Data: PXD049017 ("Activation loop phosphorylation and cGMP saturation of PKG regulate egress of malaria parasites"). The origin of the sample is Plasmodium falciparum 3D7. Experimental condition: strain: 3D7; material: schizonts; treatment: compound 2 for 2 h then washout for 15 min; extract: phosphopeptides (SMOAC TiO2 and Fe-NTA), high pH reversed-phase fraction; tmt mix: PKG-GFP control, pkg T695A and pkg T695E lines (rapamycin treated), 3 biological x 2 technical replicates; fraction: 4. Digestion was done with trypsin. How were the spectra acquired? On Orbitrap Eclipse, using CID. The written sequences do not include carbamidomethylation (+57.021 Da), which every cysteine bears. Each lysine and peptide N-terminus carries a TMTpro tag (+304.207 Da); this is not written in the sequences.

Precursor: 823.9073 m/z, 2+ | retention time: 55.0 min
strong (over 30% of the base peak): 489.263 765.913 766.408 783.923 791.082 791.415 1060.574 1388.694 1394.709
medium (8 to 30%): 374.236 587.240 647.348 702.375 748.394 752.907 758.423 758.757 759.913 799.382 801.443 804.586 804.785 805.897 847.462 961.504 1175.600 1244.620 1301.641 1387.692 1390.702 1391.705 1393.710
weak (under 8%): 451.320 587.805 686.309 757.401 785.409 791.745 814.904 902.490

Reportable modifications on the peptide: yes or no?
Yes - phosphorylation on S1.

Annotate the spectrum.
489.26 b2-H3PO4, 587.24 b2, 647.35 y6, 686.31 b3, 702.38 b4-H3PO4, 748.39 y7, 801.44 b5-H3PO4, 814.90 p-H2O(2+), 847.46 y8, 902.49 b6-H3PO4, 961.50 y9, 1060.57 y10, 1175.60 y11

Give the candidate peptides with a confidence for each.
S(+79.97)DVNVTTNGISR, high, 99%

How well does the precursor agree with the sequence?
Calculated m/z 823.9071 implies an error of +0.2 ppm.

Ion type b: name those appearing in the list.
b2 and b3.

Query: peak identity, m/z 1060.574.
The peak at m/z 1060.574 is y10: the last 10 residues (VNVTTNGISR), charge 1+.

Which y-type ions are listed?
y6, y7, y8, y9, y10 and y11.